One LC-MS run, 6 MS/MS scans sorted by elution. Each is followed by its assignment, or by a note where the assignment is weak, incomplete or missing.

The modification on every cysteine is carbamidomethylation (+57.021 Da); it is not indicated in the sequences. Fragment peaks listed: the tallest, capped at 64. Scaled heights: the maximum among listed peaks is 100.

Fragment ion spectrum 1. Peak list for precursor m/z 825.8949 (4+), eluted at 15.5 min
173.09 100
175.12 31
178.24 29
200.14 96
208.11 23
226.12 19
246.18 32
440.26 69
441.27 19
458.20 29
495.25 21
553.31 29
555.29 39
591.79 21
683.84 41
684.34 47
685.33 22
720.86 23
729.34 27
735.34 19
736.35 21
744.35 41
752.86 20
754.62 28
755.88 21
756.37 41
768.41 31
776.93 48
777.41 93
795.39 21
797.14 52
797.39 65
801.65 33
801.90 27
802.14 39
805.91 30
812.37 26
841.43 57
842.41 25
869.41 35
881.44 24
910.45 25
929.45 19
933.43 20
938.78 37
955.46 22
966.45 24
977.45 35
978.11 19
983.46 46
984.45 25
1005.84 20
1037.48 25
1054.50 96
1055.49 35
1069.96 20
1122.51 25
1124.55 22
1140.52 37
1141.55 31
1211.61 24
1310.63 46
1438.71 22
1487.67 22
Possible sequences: {"TAAKGEATAERPGEAAVASS(+79.97)PSKANGQENGHVK": "toss-up", "TAAKGEATAERPGEAAVASSPS(+79.97)KANGQENGHVK": "long shot", "TAAKGEATAERPGEAAVAS(+79.97)SPSKANGQENGHVK": "long shot"}
The site of the modification is ambiguous.
From protein: Myristoylated alanine-rich C-kinase substrate (Marcks, P26645)
Marked peaks (best match):
173.09 100 b2
175.12 31 n/a
178.24 29 n/a
200.14 96 n/a
208.11 23 n/a
226.12 19 b3-H2O
246.18 32 y2
440.26 69 y4
441.27 19 n/a
458.20 29 n/a
495.25 21 n/a
553.31 29 n/a
555.29 39 n/a
591.79 21 n/a
683.84 41 n/a
684.34 47 n/a
685.33 22 n/a
720.86 23 b15^2
729.34 27 n/a
735.34 19 n/a
736.35 21 n/a
744.35 41 n/a
752.86 20 n/a
754.62 28 n/a
755.88 21 n/a
756.37 41 b16^2
768.41 31 n/a
776.93 48 n/a
777.41 93 n/a
795.39 21 n/a
797.14 52 n/a
797.39 65 b17-NH3^2
801.65 33 n/a
801.90 27 n/a
802.14 39 n/a
805.91 30 b17^2
812.37 26 n/a
841.43 57 b18^2
842.41 25 n/a
869.41 35 n/a
881.44 24 n/a
910.45 25 n/a
929.45 19 n/a
933.43 20 n/a
938.78 37 n/a
955.46 22 n/a
966.45 24 y19^2
977.45 35 n/a
978.11 19 n/a
983.46 46 n/a
984.45 25 n/a
1005.84 20 n/a
1037.48 25 n/a
1054.50 96 n/a
1055.49 35 n/a
1069.96 20 n/a
1122.51 25 n/a
1124.55 22 b23^2
1140.52 37 n/a
1141.55 31 n/a
1211.61 24 n/a
1310.63 46 n/a
1438.71 22 n/a
1487.67 22 n/a

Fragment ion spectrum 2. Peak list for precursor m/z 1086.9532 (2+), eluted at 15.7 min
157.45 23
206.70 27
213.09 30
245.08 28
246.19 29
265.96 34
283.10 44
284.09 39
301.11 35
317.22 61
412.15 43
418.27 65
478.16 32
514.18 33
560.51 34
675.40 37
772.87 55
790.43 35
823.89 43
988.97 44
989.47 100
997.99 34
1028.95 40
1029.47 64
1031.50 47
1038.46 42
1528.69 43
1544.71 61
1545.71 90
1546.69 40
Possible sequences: {"QGDETPSTNNGS(+79.97)DDEKTGLK": "likely", "QGDETPS(+79.97)TNNGSDDEKTGLK": "long shot"}
The site of the modification is ambiguous.
From protein: Rab GTPase-activating protein 1 (Rabgap1, A2AWA9)
Marked peaks (best match):
157.45 23 n/a
206.70 27 n/a
213.09 30 n/a
245.08 28 internal DE
246.19 29 n/a
265.96 34 n/a
283.10 44 b3-H2O
284.09 39 b3-NH3
301.11 35 b3
317.22 61 y3
412.15 43 b4-H2O
418.27 65 y4
478.16 32 n/a
514.18 33 b5-NH3
560.51 34 n/a
675.40 37 y6
772.87 55 y15-H3PO4^2
790.43 35 y7
823.89 43 n/a
988.97 44 n/a
989.47 100 n/a
997.99 34 n/a
1028.95 40 n/a
1029.47 64 n/a
1031.50 47 y10-H3PO4
1038.46 42 n/a
1528.69 43 n/a
1544.71 61 y15-H3PO4
1545.71 90 y15-H3PO4 M+1
1546.69 40 n/a

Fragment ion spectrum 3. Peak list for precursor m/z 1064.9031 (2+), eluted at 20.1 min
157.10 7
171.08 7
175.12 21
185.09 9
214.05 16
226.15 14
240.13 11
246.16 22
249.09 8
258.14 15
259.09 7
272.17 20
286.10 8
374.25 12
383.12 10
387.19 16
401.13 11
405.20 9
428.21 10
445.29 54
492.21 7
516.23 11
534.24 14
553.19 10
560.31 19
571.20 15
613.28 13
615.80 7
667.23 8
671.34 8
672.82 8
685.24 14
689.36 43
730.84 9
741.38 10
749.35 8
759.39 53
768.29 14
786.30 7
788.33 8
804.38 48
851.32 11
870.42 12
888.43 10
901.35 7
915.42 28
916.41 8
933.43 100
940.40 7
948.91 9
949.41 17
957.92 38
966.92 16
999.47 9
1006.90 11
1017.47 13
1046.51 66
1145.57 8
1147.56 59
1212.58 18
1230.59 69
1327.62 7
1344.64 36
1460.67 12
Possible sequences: {"ESS(+79.97)DSTNT(+79.97)TIEDEDAKAR": "toss-up", "ES(+79.97)SDSTNT(+79.97)TIEDEDAKAR": "long shot", "ESSDS(+79.97)TNT(+79.97)TIEDEDAKAR": "long shot"}
The site of the modification is ambiguous.
From protein: Calcium/calmodulin-dependent protein kinase type II subunit beta (Camk2b, P28652)
Marked peaks (best match):
157.10 7 n/a
171.08 7 n/a
175.12 21 y1
185.09 9 n/a
214.05 16 n/a
226.15 14 n/a
240.13 11 n/a
246.16 22 y2
249.09 8 n/a
258.14 15 n/a
259.09 7 n/a
272.17 20 n/a
286.10 8 b3-H3PO4
374.25 12 y3
383.12 10 n/a
387.19 16 n/a
401.13 11 b4-H3PO4
405.20 9 n/a
428.21 10 n/a
445.29 54 y4
492.21 7 n/a
516.23 11 n/a
534.24 14 n/a
553.19 10 n/a
560.31 19 y5
571.20 15 n/a
613.28 13 n/a
615.80 7 y11-H3PO4^2
667.23 8 n/a
671.34 8 y6-H2O
672.82 8 y12-H3PO4^2
685.24 14 n/a
689.36 43 y6
730.84 9 n/a
741.38 10 n/a
749.35 8 n/a
759.39 53 n/a
768.29 14 n/a
786.30 7 n/a
788.33 8 n/a
804.38 48 y7
851.32 11 n/a
870.42 12 n/a
888.43 10 n/a
901.35 7 n/a
915.42 28 y8-H2O
916.41 8 y8-NH3
933.43 100 y8
940.40 7 n/a
948.91 9 n/a
949.41 17 n/a
957.92 38 n/a
966.92 16 n/a
999.47 9 n/a
1006.90 11 n/a
1017.47 13 n/a
1046.51 66 y9
1145.57 8 n/a
1147.56 59 y10
1212.58 18 n/a
1230.59 69 y11-H3PO4
1327.62 7 n/a
1344.64 36 y12-H3PO4
1460.67 12 n/a

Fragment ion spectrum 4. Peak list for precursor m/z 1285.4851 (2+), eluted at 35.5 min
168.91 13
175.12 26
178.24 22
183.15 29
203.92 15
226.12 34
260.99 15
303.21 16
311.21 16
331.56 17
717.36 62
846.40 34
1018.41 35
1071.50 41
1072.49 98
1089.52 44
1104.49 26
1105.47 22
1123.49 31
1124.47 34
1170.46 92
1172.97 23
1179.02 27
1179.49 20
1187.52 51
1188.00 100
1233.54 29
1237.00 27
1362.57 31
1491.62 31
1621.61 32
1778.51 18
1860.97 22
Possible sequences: {"AGPLGGS(+79.97)S(+79.97)YEEEEEEEGGGGGERK": "likely", "AGPLGGSS(+79.97)Y(+79.97)EEEEEEEGGGGGERK": "long shot", "AGPLGGS(+79.97)SY(+79.97)EEEEEEEGGGGGERK": "long shot"}
The site of the modification is ambiguous.
From protein: Nectin-1 (Nectin1, Q9JKF6)
Marked peaks (best match):
168.91 13 n/a
175.12 26 n/a
178.24 22 n/a
183.15 29 n/a
203.92 15 n/a
226.12 34 b3
260.99 15 n/a
303.21 16 y2
311.21 16 n/a
331.56 17 n/a
717.36 62 y8
846.40 34 y9
1018.41 35 n/a
1071.50 41 n/a
1072.49 98 n/a
1089.52 44 n/a
1104.49 26 y11
1105.47 22 n/a
1123.49 31 n/a
1124.47 34 n/a
1170.46 92 n/a
1172.97 23 n/a
1179.02 27 n/a
1179.49 20 n/a
1187.52 51 n/a
1188.00 100 n/a
1233.54 29 y12
1237.00 27 n/a
1362.57 31 y13
1491.62 31 y14
1621.61 32 n/a
1778.51 18 n/a
1860.97 22 n/a

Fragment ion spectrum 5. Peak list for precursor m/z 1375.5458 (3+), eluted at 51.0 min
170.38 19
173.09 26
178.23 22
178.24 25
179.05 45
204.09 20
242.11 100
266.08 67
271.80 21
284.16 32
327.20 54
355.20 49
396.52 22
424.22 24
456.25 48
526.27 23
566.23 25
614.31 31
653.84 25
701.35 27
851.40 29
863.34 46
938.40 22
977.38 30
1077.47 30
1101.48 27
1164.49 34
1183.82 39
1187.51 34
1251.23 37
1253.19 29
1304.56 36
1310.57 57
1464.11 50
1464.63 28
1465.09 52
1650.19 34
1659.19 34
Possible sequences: {"TAS(+79.97)LTSASSVDGSRPQPCAHSDSS(+79.97)EGMGQVNHTMEVSC": "long shot", "TAS(+79.97)LTSASSVDGSRPQPCAHS(+79.97)DSSEGMGQVNHTMEVSC": "long shot", "TAS(+79.97)LTSASSVDGS(+79.97)RPQPCAHSDSSEGMGQVNHTMEVSC": "long shot", "TAS(+79.97)LTSASSVDGSRPQPCAHSDS(+79.97)SEGMGQVNHTMEVSC": "long shot"}
The site of the modification is ambiguous.
Marked peaks (best match):
170.38 19 n/a
173.09 26 b2
178.23 22 n/a
178.24 25 n/a
179.05 45 y1
204.09 20 n/a
242.11 100 b3-H3PO4
266.08 67 y2
271.80 21 n/a
284.16 32 n/a
327.20 54 n/a
355.20 49 b4-H3PO4
396.52 22 n/a
424.22 24 n/a
456.25 48 b5-H3PO4
526.27 23 n/a
566.23 25 n/a
614.31 31 b7-H3PO4
653.84 25 n/a
701.35 27 b8-H3PO4
851.40 29 n/a
863.34 46 y7
938.40 22 n/a
977.38 30 y8
1077.47 30 n/a
1101.48 27 n/a
1164.49 34 n/a
1183.82 39 n/a
1187.51 34 n/a
1251.23 37 n/a
1253.19 29 n/a
1304.56 36 n/a
1310.57 57 n/a
1464.11 50 y27-H3PO4^2
1464.63 28 n/a
1465.09 52 n/a
1650.19 34 n/a
1659.19 34 n/a

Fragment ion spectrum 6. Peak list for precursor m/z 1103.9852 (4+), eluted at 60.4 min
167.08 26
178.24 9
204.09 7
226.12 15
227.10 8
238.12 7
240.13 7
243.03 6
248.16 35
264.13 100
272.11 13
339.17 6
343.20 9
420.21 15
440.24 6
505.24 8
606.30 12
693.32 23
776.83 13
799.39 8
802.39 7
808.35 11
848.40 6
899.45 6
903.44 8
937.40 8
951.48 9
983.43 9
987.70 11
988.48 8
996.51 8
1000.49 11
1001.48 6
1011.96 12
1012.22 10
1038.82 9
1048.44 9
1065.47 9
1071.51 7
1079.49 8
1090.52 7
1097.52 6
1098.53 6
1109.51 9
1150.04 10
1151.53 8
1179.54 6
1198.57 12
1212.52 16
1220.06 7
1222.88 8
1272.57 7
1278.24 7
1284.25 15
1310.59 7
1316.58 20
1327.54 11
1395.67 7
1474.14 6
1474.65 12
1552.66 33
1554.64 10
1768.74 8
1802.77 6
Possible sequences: {"MAS(+79.97)PPPSGPPSAAHTPFHQSPVEEKSEPQDFQEDSWGDTK": "toss-up", "MASPPPSGPPSAAHTPFHQS(+79.97)PVEEKSEPQDFQEDSWGDTK": "long shot", "MASPPPSGPPSAAHT(+79.97)PFHQSPVEEKSEPQDFQEDSWGDTK": "long shot", "MASPPPSGPPS(+79.97)AAHTPFHQSPVEEKSEPQDFQEDSWGDTK": "long shot"}
The site of the modification is ambiguous.
From protein: Microtubule-associated protein 1A (Map1a, Q9QYR6)
Marked peaks (best match):
167.08 26 n/a
178.24 9 n/a
204.09 7 n/a
226.12 15 n/a
227.10 8 n/a
238.12 7 n/a
240.13 7 n/a
243.03 6 n/a
248.16 35 y2
264.13 100 n/a
272.11 13 b3-H3PO4
339.17 6 internal PPSG
343.20 9 n/a
420.21 15 y4
440.24 6 n/a
505.24 8 n/a
606.30 12 y5
693.32 23 y6
776.83 13 y13^2
799.39 8 n/a
802.39 7 n/a
808.35 11 y7
848.40 6 n/a
899.45 6 n/a
903.44 8 n/a
937.40 8 y8
951.48 9 n/a
983.43 9 n/a
987.70 11 n/a
988.48 8 n/a
996.51 8 n/a
1000.49 11 n/a
1001.48 6 n/a
1011.96 12 n/a
1012.22 10 n/a
1038.82 9 n/a
1048.44 9 y9-NH3
1065.47 9 n/a
1071.51 7 n/a
1079.49 8 prec-H3PO4^4
1090.52 7 n/a
1097.52 6 n/a
1098.53 6 n/a
1109.51 9 n/a
1150.04 10 n/a
1151.53 8 n/a
1179.54 6 n/a
1198.57 12 n/a
1212.52 16 y10
1220.06 7 n/a
1222.88 8 n/a
1272.57 7 n/a
1278.24 7 n/a
1284.25 15 n/a
1310.59 7 n/a
1316.58 20 n/a
1327.54 11 y11
1395.67 7 n/a
1474.14 6 y25^2
1474.65 12 y25^2 M+1
1552.66 33 y13
1554.64 10 n/a
1768.74 8 y15
1802.77 6 n/a

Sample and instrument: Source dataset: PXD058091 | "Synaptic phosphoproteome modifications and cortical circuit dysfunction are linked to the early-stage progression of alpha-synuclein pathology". The material is from Mus musculus. Recorded for this sample: strain: C57; material: sensorimotor cortex homogenate; treatment: monomeric alpha-synuclein (control); time: 3 months post-injection; extract: phosphopeptide enrichment (PolyMAC). Proteolytic enzyme: trypsin. The peptide ions were fragmented by HCD; the mass spectrometer was Orbitrap Fusion Lumos.